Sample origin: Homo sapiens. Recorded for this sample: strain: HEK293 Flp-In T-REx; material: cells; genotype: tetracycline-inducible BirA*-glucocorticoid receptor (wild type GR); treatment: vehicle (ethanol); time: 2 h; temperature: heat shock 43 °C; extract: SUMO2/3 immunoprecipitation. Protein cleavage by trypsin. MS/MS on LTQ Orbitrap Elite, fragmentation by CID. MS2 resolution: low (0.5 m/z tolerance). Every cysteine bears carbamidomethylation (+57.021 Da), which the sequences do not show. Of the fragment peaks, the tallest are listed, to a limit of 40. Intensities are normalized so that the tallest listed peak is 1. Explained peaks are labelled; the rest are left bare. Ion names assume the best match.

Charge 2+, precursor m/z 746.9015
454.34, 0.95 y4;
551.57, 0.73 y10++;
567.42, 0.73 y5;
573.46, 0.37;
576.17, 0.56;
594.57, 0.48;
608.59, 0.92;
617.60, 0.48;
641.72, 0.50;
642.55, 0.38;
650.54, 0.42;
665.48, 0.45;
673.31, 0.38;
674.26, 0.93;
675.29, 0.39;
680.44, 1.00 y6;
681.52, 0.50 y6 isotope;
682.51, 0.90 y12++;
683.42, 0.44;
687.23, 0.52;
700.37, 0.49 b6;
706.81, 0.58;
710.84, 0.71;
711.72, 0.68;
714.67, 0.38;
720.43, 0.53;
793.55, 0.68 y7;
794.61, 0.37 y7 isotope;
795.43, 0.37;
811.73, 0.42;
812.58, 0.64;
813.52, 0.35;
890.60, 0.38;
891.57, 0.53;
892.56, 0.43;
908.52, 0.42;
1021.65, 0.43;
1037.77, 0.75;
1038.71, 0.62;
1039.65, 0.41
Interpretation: EFDNGHLLLGHLK [very strong]
Modified residues: none; Formula: C68H105N19O19; Calculated mass: 1491.7834 Da; Mass error: +3.4 ppm; Matched intensity: 29%; Organism: Homo sapiens